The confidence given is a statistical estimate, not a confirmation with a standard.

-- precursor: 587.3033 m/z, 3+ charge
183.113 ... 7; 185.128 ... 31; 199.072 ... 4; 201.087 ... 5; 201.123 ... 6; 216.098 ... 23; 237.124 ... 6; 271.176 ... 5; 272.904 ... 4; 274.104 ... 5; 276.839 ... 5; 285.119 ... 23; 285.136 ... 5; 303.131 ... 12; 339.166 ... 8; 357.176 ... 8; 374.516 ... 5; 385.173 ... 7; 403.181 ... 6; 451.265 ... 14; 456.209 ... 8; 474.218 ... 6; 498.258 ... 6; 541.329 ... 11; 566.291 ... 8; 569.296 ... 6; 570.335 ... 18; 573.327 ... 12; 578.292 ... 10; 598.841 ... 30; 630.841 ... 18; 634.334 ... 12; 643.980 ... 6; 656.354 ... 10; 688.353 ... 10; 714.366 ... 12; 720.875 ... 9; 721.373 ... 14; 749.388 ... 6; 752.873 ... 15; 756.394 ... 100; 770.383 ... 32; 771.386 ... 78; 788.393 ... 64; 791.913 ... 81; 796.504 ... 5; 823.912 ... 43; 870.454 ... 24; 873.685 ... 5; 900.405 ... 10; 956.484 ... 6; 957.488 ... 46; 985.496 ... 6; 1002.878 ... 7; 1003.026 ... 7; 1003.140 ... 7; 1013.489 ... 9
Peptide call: LAAEDDRELIAM(+15.99)QLR, 99%
Elemental formula: C73H126N22O26S
Mass error: -3.0 ppm
Matched intensity: 54%
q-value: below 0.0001
Protein match: Cell division protein FtsZ (ftsZ, Q8KGD8)
Protein's organism: Chlorobaculum tepidum
Observed mass: 1758.888 Da
Residues whose order the peaks leave open: R7-E8, A11-R15
Ion assignments: 185.128: b2; 271.176: y2-NH3; 541.329: y9-CH4SO++; 570.335: y5-CH4SO; 573.327: y9++; 598.841: y10-CH4SO++; 630.841: y10++; 634.334: y5; 656.354: y11-CH4SO++; 688.353: y11++; 720.875: y12-CH4SO++; 721.373: y12-CH4SO++ isotope; 752.873: y12++; 756.394: y13-CH4SO++; 788.393: y13++; 791.913: y14-CH4SO++; 796.504: y7-CH4SO; 823.912: y14++; 900.405: b8; 985.496: a9; 1013.489: b9
Probable co-eluting peptide: TNSVGFDYLR, charge 2, m/z 586.29; its peaks: 216.098: b2; 303.131: b3; 451.265: y3; 566.291: y4; 770.383: y6; 956.484: y8

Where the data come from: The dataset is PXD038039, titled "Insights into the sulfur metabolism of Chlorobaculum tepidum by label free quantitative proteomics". Sample species: Chlorobaculum tepidum TLS. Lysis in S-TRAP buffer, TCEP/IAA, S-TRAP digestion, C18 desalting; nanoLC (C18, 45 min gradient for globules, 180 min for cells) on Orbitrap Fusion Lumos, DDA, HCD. Sample conditions: material: whole cell lysate; time: 40 hours post incubation. Protein digestion was performed with trypsin. For these spectra the fragmentation method was HCD.